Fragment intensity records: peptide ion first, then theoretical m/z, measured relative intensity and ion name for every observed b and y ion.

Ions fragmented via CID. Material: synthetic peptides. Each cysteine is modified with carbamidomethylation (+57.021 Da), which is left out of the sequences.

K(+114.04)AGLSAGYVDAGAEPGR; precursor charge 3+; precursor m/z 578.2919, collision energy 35
175.119 / 30 "y1", 186.106 / 20 "b3++", 229.622 / 10 "y4++", 232.140 / 10 "y2", 286.164 / 20 "b5++", 293.651 / 10 "y6++",
314.182 / 40 "b2", 329.193 / 820 "y3", 350.193 / 10 "b7++", 371.204 / 30 "b3", 386.683 / 120 "y8++", 431.725 / 130 "b8++",
436.217 / 140 "y9++", 458.236 / 700 "y4", 481.259 / 320 "b9++", 484.288 / 120 "b4", 517.749 / 70 "y10++", 529.273 / 440 "y5",
538.772 / 520 "b10++", 546.259 / 120 "y11++", 571.320 / 40 "b5", 586.294 / 1000 "y6", 602.801 / 260 "b12++", 625.294 / 50 "y13++",
638.320 / 500 "b13++", 642.357 / 70 "b6", 657.331 / 250 "y7", 681.836 / 70 "y14++", 699.378 / 130 "b7", 702.841 / 730 "b14++",
710.347 / 50 "y15++", 745.865 / 50 "y16++", 751.368 / 50 "b15++", 772.358 / 500 "y8", 779.878 / 40 "b16++", 862.442 / 200 "b8",
871.427 / 60 "y9", 961.510 / 80 "b9", 1034.490 / 10 "y10", 1076.537 / 30 "b10"

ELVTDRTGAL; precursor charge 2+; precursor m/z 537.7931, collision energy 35
203.139 / 60 "y2", 243.134 / 190 "b2", 259.158 / 20 "y5++", 260.160 / 40 "y3", 316.672 / 20 "y6++", 342.202 / 110 "b3",
361.208 / 130 "y4", 367.196 / 110 "y7++", 408.217 / 50 "b7++", 416.730 / 220 "y8++", 436.727 / 30 "b8++", 443.250 / 90 "b4",
472.246 / 330 "b9++", 473.272 / 100 "y9++", 517.309 / 410 "y5", 558.277 / 20 "b5", 632.336 / 360 "y6", 714.378 / 80 "b6",
733.384 / 1000 "y7", 815.426 / 40 "b7", 832.452 / 400 "y8", 872.447 / 50 "b8", 943.484 / 60 "b9"

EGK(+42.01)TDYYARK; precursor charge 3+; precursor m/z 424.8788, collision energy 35
147.113 / 20 "y1", 187.071 / 20 "b2", 269.161 / 40 "y4++", 350.692 / 580 "y5++", 357.177 / 10 "b3", 374.251 / 30 "y3",
408.206 / 420 "y6++", 450.193 / 10 "b7++", 458.225 / 1000 "b4", 537.314 / 70 "y4", 543.783 / 30 "y8++", 563.762 / 40 "b9++",
572.293 / 790 "y9++", 573.251 / 190 "b5"